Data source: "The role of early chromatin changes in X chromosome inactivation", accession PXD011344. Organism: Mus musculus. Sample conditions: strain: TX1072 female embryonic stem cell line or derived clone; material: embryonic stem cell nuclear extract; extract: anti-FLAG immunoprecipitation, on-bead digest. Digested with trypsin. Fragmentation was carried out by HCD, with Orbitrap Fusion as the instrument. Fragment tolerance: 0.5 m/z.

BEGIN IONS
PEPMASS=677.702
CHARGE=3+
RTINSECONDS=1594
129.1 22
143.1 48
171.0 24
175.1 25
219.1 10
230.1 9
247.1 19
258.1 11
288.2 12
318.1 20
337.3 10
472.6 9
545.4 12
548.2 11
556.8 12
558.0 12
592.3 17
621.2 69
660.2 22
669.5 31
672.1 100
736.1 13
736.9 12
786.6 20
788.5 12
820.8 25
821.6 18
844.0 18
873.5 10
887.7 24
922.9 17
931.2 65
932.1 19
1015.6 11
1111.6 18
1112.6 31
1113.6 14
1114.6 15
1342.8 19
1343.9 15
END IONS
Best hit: GLSSDTKPMVNLDKLKER
Posterior probability: 99%
Calculated mass: 2030.0830 Da | Cleavages seen: 12 of 17 | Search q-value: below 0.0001 | Protein: SAP domain-containing ribonucleoprotein (Sarnp, Q9D1J3) | Location: 136-153 | Neutral mass: 2030.084 Da | Residues whose order the peaks leave open: G1-L2, P8-M9, N11-L12, L15-E17
Ions assigned: 175.1: y1; 545.4: y4; 337.3: y5^2+; 788.5: y6; 1015.6: y8; 1114.6: y9; 1342.8: y11; 736.1: y12^2+; 786.6: y13^2+; 844.0: y14^2+; 887.7: y15^2+; 592.3: y15^3+; 931.2: y16^2+; 621.2: y16^3+; 171.0: b2; 258.1: b3; 556.8: b11-H2O^2+; 143.1: a2; 230.1: a3; 1343.9: y11 M+1